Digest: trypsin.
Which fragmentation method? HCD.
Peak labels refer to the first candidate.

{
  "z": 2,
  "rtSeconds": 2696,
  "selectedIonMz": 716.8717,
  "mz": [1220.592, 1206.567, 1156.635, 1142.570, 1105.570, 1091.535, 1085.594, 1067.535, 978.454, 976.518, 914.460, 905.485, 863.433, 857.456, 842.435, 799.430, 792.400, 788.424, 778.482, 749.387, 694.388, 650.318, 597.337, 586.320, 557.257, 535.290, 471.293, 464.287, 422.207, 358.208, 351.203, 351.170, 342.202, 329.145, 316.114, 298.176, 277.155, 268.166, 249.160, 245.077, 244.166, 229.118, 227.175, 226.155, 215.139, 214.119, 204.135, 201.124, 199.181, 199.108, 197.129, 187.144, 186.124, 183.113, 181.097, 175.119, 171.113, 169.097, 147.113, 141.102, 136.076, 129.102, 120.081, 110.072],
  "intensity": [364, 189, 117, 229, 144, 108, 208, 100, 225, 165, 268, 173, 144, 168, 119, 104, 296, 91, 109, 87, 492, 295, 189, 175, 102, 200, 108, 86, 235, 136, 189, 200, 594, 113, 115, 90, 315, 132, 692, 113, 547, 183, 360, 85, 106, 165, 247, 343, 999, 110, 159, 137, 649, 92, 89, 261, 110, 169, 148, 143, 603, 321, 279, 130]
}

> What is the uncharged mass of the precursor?
1431.729 Da, calculated as (m/z − 1.00728) × 2.

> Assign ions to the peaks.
{"147.113": "y(1) +K", "204.135": "y(2) +G", "351.170": "y(3) +M(ox)", "422.207": "y(4) +A", "535.290": "y(5) +L", "650.318": "y(6) +D", "749.387": "y(7) +V", "863.433": "y(8) +N", "978.454": "y(9) +D", "1091.535": "y(10) +I", "1206.567": "y(11) +D", "227.175": "b(2) +IL", "342.202": "b(3) +D", "129.102": "y(1)-H2O", "186.124": "y(2)-H2O", "358.208": "y(4)-CH4SO", "471.293": "y(5)-CH4SO", "586.320": "y(6)-CH4SO", "799.430": "y(8)-CH4SO", "914.460": "y(9)-CH4SO", "1142.570": "y(11)-CH4SO", "199.181": "a(2)", "329.145": "int DNV"}

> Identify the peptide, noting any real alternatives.
ILDIDNVDLAM(ox)GK
Probability: 99%
Probably mixed in: EDSAPSKPVVGIIYPPPEVR/3 at m/z 717.39, with y(1) 175.119, b(2) 245.077, y(5) 597.337, y(6) 694.388, y(7) 857.456, b(11) 1067.535